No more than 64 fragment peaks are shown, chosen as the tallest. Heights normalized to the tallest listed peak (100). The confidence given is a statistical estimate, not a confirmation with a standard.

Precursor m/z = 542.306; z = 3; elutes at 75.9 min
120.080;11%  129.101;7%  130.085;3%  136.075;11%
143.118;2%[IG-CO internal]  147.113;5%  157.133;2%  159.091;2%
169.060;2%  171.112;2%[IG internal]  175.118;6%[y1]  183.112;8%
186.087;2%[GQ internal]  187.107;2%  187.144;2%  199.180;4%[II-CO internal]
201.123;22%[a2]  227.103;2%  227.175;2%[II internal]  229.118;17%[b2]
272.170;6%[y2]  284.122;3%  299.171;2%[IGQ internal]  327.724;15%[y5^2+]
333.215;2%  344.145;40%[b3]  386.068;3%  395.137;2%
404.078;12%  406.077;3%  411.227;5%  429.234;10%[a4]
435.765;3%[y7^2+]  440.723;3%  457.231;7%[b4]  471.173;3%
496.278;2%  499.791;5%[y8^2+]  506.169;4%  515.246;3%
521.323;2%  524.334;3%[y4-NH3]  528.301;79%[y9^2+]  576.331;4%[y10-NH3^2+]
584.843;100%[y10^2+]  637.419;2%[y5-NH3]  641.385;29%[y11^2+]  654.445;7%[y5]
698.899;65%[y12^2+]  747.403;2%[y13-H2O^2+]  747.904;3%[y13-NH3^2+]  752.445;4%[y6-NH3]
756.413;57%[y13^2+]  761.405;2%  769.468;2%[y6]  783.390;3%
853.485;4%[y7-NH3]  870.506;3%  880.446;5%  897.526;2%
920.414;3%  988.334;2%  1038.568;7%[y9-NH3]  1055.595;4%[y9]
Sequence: LDDIIGQTDLLRPR 99%
Formula: C70H121N21O23; Cleavages seen: 11 of 13; Source protein: glutamate synthase (ferredoxin) (KIW84_032656, A0A9D4XTP6); Organism: Pisum sativum; Stretches of unproven order: L10-R12

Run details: Sample organism: Lathyrus oleraceus. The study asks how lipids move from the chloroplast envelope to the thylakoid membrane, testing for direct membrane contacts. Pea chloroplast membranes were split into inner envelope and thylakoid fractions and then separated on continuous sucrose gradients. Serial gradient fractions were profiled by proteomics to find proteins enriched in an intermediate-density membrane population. Sample details: material: chloroplast membrane fraction; extract: sucrose gradient membrane fraction, in-gel tryptic digest. Proteins were subjected to digestion with trypsin. The spectra were recorded on Orbitrap Eclipse.